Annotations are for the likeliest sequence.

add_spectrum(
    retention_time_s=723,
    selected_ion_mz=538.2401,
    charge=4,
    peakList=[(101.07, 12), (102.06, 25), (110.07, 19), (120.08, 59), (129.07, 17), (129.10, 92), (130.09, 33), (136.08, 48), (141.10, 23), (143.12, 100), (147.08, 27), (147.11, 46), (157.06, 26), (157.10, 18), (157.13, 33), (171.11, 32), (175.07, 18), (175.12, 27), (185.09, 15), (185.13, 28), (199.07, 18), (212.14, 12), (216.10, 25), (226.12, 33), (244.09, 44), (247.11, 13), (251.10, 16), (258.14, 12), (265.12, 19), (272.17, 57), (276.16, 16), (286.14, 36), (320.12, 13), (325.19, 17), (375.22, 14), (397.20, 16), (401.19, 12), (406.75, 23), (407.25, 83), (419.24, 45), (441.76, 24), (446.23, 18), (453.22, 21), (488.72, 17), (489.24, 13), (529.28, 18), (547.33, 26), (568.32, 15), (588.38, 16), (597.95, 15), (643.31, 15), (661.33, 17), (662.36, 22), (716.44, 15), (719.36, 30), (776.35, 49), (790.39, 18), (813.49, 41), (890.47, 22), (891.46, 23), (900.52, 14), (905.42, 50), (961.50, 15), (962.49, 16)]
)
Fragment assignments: 101.07 imm(Q); 102.06 imm(E); 110.07 imm(H); 120.08 imm(F); 136.08 imm(Y); 175.12 y1; 216.10 a2; 244.09 b2; 272.17 y2; 397.20 y6++; 419.24 y3; 489.24 y8-H2O++; 547.33 y4; 597.95 y14+++; 662.36 y5
Candidate: NEDQRPHDYSDMDKFPR
Match confidence: 0.95
Elemental formula: C90H132N28O32S; Monoisotopic mass: 2148.9283 Da; Precursor mass error: +1.4 ppm; Intensity explained: 26%; Bond coverage: 8 of 16; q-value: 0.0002; Protein match: Chorismate synthase ARO2 (ARO2, P28777); Residues: 85-101; Organism: Saccharomyces cerevisiae; Precursor neutral mass: 2148.931 Da; Order not shown by the fragments: N1-E2, Q4-D11

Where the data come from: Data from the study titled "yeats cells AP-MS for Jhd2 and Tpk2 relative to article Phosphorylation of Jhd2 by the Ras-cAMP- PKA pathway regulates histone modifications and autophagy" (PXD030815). Sample from Saccharomyces cerevisiae. The protease here was trypsin. MS instrument: Q Exactive HF | fragmentation: HCD.